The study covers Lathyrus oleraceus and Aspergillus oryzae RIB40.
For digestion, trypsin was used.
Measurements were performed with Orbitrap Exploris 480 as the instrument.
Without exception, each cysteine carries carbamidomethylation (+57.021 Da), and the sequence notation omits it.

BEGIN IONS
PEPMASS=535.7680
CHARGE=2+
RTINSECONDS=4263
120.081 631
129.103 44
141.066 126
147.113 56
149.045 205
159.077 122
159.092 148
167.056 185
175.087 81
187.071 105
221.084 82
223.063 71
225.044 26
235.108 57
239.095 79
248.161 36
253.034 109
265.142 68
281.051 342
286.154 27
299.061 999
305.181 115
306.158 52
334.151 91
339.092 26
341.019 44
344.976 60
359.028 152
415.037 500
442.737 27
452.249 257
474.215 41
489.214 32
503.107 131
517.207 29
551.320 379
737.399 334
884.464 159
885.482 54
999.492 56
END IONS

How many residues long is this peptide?
Its length is 9 residues.

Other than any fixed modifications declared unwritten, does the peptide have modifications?
No modification to report.

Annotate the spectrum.
147.113 y1, 248.161 y2, 305.181 y3, 452.249 y4, 551.320 y5, 737.399 y6, 884.464 y7, 442.737 y7++, 999.492 y8, 187.071 b2, 129.103 y1-H2O, 159.077 a2, 120.081 F immonium, 159.092 W immonium

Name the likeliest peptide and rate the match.
ADFWVFGTK [very high]

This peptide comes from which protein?
DNA, SC001 (AO090001000186, Q2UNY1, Aspergillus oryzae), residues 57 to 65.